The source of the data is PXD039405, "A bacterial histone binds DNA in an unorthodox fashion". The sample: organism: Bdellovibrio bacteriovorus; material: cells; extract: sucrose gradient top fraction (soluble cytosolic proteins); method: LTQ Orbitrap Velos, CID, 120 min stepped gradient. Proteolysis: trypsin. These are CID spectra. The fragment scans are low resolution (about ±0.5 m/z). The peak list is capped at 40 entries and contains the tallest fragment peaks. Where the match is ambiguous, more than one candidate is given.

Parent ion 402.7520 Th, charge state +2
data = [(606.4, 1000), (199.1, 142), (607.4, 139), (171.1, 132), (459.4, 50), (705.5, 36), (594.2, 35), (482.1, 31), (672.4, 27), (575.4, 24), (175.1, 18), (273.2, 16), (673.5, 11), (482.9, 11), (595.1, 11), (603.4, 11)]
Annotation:
y5: 606.4
b2: 199.1
y5 M+1: 607.4
a2: 171.1
y4: 459.4
y6: 705.5
Peptide call: VVFVNVK 0.98
Elemental formula: C39H65N9O9
Precursor error: -1.3 ppm
Intensity explained: 89%
Bond coverage: 3 of 6
Residues whose order the peaks leave open: V4-K7